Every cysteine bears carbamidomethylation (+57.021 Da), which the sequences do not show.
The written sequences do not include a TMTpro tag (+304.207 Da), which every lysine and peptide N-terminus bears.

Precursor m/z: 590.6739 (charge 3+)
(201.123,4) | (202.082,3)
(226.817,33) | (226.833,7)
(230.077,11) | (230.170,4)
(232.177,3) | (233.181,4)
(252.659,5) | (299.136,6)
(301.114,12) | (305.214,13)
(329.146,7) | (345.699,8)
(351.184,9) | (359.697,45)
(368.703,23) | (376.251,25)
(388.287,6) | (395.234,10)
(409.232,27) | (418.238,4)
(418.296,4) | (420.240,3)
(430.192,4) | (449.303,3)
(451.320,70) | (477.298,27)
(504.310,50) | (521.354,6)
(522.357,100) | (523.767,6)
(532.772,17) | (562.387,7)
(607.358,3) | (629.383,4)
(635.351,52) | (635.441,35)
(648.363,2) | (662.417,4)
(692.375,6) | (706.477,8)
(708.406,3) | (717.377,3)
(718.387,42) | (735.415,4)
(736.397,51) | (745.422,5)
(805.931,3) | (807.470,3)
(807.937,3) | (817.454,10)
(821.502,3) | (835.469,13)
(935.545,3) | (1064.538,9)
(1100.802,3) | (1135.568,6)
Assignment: AQMTVNDALAK
Probability: 99%
PTMs: only the fixed ones; Calculated mass: 1769.0003 Da; Precursor mass error: -0.2 ppm; Intensity explained: 64%; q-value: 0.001; Protein's organism: Bdellovibrio bacteriovorus; Observed mass: 1769.000 Da; Stretches of unproven order: none
Annotated peaks:
(201.123,4) internal TV | (202.082,3) internal ND-CO
(226.817,33) none | (226.833,7) none
(230.077,11) internal ND | (230.170,4) none
(232.177,3) none | (233.181,4) none
(252.659,5) none | (299.136,6) none
(301.114,12) internal NDA | (305.214,13) intact tag
(329.146,7) internal VND | (345.699,8) none
(351.184,9) none | (359.697,45) none
(368.703,23) none | (376.251,25) b1
(388.287,6) none | (395.234,10) none
(409.232,27) none | (418.238,4) none
(418.296,4) none | (420.240,3) none
(430.192,4) internal TVND | (449.303,3) none
(451.320,70) y1 | (477.298,27) none
(504.310,50) b2 | (521.354,6) none
(522.357,100) y2 | (523.767,6) none
(532.772,17) none | (562.387,7) none
(607.358,3) a3 | (629.383,4) none
(635.351,52) b3 | (635.441,35) y3
(648.363,2) none | (662.417,4) none
(692.375,6) none | (706.477,8) y4
(708.406,3) a4 | (717.377,3) none
(718.387,42) b4-H2O | (735.415,4) none
(736.397,51) b4 | (745.422,5) none
(805.931,3) none | (807.470,3) a5
(807.937,3) none | (817.454,10) b5-H2O
(821.502,3) y5 | (835.469,13) b5
(935.545,3) y6 | (1064.538,9) b7
(1100.802,3) none | (1135.568,6) b8

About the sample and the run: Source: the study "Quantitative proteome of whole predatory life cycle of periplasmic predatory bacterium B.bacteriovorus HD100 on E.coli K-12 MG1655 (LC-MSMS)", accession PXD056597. Species: Bdellovibrio bacteriovorus HD100. Experimental condition: strain: HD100 and K-12 MG1655; material: cell pellet; genotype: wild type; medium: Ca/HEPES buffer. enzyme=trypsin. The mass spectrometer used for acquisition was Orbitrap Fusion Lumos.